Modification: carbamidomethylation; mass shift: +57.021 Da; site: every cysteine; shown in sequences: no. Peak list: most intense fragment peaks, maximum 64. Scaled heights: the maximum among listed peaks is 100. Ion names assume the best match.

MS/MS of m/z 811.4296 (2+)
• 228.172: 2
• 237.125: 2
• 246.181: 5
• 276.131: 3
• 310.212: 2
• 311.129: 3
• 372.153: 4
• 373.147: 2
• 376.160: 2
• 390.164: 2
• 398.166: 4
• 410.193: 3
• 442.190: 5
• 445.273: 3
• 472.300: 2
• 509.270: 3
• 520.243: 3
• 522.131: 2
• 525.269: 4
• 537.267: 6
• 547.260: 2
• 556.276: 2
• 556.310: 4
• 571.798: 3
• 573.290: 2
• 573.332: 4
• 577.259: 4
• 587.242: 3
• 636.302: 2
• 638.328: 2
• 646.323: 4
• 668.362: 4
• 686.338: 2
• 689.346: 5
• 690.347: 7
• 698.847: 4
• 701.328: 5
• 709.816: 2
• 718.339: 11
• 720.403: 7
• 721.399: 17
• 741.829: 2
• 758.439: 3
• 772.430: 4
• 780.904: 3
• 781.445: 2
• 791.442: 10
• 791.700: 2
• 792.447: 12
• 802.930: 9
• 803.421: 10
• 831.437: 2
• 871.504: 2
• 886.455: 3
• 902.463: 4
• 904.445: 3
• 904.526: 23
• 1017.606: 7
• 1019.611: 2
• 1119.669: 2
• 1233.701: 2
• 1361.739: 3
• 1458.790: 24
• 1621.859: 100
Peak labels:
y2-H2O 228.172
y2 246.181
b3-H2O 372.153
b3 390.164
int(PENT) 442.190
y4 445.273
y5-NH3 556.310
y5 573.332
b5-H2O 587.242
int(PENTIL) 668.362
a6 690.347
b6 718.339
y6 720.403
y7 791.442
b8 902.463
y8 904.526
y9 1017.606
y12 1361.739
y13 1458.790
parent 1621.859
First choice: YPENTILAFQQAVK
Confidence: 99%
Runners-up: none close
PTMs: none
Error: -4.0 ppm
Share of listed intensity explained: 59%
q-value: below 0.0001
Source protein: Phosphatidylglycerol phospholipase C (SPAC4D7.02c, O14169)
Residues: 44-57
Measured neutral mass: 1620.845 Da
Order not shown by the fragments: N4-T5, Q11-A12, V13-K14

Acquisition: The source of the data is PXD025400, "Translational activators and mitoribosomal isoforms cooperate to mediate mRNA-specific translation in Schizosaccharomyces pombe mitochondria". Biological source: Schizosaccharomyces pombe 927. Conditions of this sample: material: mitochondria; extract: anti-cMyc immunoprecipitate. The proteins had been digested by trypsin. The instrument used was timsTOF Pro.